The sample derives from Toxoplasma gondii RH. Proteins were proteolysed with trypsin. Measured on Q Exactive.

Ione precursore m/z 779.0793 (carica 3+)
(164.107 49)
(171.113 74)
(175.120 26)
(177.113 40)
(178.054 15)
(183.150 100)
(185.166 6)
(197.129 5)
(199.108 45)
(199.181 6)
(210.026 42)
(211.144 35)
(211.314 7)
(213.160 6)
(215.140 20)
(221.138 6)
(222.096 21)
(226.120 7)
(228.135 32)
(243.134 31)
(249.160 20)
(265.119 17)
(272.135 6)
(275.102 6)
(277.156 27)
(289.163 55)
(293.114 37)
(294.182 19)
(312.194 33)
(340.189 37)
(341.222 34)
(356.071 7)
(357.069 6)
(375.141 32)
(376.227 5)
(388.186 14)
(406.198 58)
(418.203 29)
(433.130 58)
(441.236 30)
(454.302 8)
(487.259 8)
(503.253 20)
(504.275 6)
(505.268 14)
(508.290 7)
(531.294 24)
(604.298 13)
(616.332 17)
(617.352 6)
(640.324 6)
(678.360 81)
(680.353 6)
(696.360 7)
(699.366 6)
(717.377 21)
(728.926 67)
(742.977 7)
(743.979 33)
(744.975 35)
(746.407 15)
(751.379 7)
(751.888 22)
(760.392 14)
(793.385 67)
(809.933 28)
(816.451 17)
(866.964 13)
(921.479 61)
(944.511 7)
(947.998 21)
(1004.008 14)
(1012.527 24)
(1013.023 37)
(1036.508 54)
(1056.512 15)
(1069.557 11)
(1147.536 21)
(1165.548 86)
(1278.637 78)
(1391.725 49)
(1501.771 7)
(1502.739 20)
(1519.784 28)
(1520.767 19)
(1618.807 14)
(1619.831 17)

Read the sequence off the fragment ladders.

The precursor ion (m/z 779.0793, charge 3+) has a neutral mass of 2334.216 Da.

Take water plus a proton (19.018) as the start and read the y series from the C-terminus:
y1 175.120: +156.102 = R
y2 289.163: +114.043 = N
y3 418.203: +129.040 = E
y4 531.294: +113.091 = L/I
y5 678.360: +147.066 = F
y6 793.385: +115.025 = D
y7 921.479: +128.094 = K
y8 1036.508: +115.029 = D
y9 1165.548: +129.040 = E
y10 1278.637: +113.089 = L/I
y11 1391.725: +113.088 = L/I
y12 1519.784: +128.059 = Q
From the end of the y ladder to the whole peptide (MH+): 815.44 = unidentified residues

b series read N-terminus first; origin at a proton (1.007):
b2 199.108: +198.101 = possibly P + T
b3 312.194: +113.086 = L/I
b4 441.236: +129.042 = E
b5 604.298: +163.062 = Y
b6 717.377: +113.079 = L/I
b7 816.451: +99.074 = V
b8 944.511: +128.060 = Q

Combined: {198.101}LEYLVQLLEDKDFLENR. These steps give only the mass of each gap. Each L may be isoleucine.

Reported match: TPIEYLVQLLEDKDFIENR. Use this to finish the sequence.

The gap of 198.101 is TP, calculated 198.100.
Its calculated mass is 2334.211 Da, and the precursor gives 2334.216.

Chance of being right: 0.99
Fragment matches: 171.113 [a2] | 175.120 [y1] | 183.150 [internal PI-CO] | 185.166 [internal LV-CO] | 199.108 [b2] | 211.144 [internal PI] | 213.160 [internal LV] | 215.140 [internal IE-CO] | 228.135 [internal VQ] | 243.134 [internal IE] | 249.160 [internal YL-CO] | 265.119 [internal EY-CO] | 272.135 [y2-NH3] | 275.102 [internal EY-H2O] | 277.156 [internal YL] | 289.163 [y2] | 293.114 [internal EY] | 294.182 [b3-H2O] | 312.194 [b3] | 340.189 [internal PIE] | 341.222 [internal LVQ] | 376.227 [internal YLV] | 388.186 [y6-H2O++] | 406.198 [internal IEY] | 418.203 [y3] | 441.236 [b4] | 454.302 [internal LVQL] | 503.253 [internal PIEY] | 505.268 [internal EYLV] | 531.294 [y4] | 604.298 [b5] | 616.332 [internal PIEYL] | 678.360 [y5] | 696.360 [y11++] | 699.366 [b6-H2O] | 717.377 [b6] | 751.379 [y12-H2O++] | 751.888 [y12-NH3++] | 760.392 [y12++] | 793.385 [y6] | 809.933 [y13++] | 816.451 [b7] | 921.479 [y7] | 944.511 [b8] | 947.998 [y15++] | 1004.008 [y16-NH3++] | 1012.527 [y16++] | 1013.023 [y16++ isotope] | 1036.508 [y8] | 1147.536 [y9-H2O] | 1165.548 [y9] | 1278.637 [y10] | 1391.725 [y11] | 1501.771 [y12-H2O] | 1502.739 [y12-NH3] | 1519.784 [y12]